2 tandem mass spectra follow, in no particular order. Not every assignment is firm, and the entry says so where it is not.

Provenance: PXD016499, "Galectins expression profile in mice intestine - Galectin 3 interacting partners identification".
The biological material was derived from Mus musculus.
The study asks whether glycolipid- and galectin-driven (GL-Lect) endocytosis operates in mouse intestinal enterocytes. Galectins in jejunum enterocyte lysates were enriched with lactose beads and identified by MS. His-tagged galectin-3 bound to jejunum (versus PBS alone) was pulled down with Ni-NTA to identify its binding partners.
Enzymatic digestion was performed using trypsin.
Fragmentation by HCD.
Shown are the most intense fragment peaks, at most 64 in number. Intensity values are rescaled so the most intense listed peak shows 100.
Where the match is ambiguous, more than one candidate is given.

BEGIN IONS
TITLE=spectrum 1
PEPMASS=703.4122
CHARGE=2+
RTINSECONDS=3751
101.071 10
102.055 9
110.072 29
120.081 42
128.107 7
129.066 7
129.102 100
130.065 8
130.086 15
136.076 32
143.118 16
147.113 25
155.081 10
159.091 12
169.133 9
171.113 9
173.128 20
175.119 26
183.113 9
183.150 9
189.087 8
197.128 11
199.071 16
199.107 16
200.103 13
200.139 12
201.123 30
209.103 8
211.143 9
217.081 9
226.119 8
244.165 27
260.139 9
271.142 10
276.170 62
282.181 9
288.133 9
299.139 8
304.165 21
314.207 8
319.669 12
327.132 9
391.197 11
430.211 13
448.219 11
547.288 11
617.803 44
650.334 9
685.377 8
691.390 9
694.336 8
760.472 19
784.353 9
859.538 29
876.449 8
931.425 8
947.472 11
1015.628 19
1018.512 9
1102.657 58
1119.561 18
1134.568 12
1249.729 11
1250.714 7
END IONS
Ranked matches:
- (cam)-VFSGVVSTGLKVR (80%)
Fragment annotation:
y1: 175.119
y7: 760.472
y8: 859.538
y10: 1015.628
y11: 1102.657
y12: 1249.729
b2: 304.165
b3: 391.197
b4: 448.219
b5: 547.288
b4-H2O: 430.211
a1: 129.102
a2: 276.170
int GL-CO: 143.118
int GL: 171.113
int ST: 189.087
imm. F: 120.081

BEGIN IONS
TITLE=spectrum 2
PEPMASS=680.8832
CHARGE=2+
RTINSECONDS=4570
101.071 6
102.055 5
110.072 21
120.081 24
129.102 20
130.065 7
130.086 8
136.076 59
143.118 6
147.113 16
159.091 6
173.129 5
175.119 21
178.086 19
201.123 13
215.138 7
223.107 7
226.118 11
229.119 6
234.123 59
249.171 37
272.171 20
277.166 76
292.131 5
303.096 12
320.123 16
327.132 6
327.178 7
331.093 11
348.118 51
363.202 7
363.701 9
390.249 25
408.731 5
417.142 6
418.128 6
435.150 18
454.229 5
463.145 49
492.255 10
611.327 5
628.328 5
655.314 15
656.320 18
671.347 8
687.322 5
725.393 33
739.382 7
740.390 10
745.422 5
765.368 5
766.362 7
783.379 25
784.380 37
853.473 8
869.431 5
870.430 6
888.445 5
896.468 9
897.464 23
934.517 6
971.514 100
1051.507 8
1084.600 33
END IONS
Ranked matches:
- (+26)-IHLPETVEQLR (80%)
Fragment annotation:
y1: 175.119
y6: 745.422
y8: 971.514
y9: 1084.600
y10 2+: 611.327
b2: 277.166
b3: 390.249
b7 2+: 408.731
a2: 249.171
imm. Q: 101.071
imm. E: 102.055
imm. H: 110.072